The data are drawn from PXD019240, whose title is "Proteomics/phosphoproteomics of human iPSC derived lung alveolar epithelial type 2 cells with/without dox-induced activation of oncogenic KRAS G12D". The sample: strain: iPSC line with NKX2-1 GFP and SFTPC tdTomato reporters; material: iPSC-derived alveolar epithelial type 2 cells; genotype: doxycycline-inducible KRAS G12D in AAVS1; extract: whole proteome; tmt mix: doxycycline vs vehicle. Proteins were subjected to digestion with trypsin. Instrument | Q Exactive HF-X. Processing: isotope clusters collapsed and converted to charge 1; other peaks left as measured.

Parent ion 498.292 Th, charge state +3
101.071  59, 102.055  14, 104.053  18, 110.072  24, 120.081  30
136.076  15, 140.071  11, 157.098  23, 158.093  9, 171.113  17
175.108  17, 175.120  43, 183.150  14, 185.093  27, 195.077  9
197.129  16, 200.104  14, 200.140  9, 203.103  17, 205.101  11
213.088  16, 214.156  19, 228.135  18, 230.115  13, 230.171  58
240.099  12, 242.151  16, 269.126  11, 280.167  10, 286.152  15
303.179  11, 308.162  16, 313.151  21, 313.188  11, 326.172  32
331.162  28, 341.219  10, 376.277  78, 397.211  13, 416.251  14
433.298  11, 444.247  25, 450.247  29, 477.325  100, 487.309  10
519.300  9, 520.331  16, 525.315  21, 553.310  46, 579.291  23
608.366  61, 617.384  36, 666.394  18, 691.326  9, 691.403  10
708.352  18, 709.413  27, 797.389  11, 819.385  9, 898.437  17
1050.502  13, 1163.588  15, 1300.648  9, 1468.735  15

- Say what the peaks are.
  - Q immonium, 101.071
- M immonium, 104.053
- a2, 175.108
- b2-18, 185.093
- b2, 203.103
- whole tag, 230.171
- b3-18, 313.151
- b3, 331.162
- internal-IIN, 341.219
- y1, 376.277
- a4, 416.251
- b4, 444.247
- y2, 477.325
- y7^2, 525.315
- y3, 608.366
- y4-18, 691.403
- y4, 709.413

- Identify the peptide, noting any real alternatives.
  - TTQIINITMTK[+229.1629]: high

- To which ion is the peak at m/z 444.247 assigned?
  The annotation at m/z 444.247 is b4, which stands for the first 4 residues (TTQI), charge 1+.

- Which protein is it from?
  Nuclear mitotic apparatus protein 1 (NUMA1, Q14980), residues 1811 to 1821.

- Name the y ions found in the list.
  y1, y2, y3, y4 and y7.